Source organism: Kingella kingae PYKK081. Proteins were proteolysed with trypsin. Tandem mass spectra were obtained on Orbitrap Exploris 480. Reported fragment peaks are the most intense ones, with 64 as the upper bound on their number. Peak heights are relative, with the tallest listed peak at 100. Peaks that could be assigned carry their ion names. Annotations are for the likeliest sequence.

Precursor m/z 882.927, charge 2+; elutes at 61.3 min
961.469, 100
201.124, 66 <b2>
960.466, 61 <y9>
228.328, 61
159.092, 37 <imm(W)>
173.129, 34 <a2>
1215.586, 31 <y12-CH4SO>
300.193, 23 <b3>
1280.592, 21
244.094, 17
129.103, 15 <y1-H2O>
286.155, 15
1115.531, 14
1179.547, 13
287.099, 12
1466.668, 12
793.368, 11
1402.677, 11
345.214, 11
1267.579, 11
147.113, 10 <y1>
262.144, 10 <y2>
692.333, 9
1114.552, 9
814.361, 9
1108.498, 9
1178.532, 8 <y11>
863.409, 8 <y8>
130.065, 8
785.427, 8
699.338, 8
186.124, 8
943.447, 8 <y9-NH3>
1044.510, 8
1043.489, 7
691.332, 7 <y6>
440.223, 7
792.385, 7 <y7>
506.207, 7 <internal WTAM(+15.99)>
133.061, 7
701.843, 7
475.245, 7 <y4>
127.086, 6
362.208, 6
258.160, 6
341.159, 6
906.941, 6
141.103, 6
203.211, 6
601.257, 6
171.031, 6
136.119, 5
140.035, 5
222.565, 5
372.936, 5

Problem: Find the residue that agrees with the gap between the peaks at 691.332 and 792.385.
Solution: The gap amounts to 101.053; the matching residue is threonine (T) at residue mass 101.048.

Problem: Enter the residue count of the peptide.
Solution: Length: 16 residues.

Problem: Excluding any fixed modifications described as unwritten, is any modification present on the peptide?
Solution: Yes, oxidation on M7.

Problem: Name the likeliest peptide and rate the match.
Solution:
1. TVVWTAM(+15.99)PATSENVDK - 99%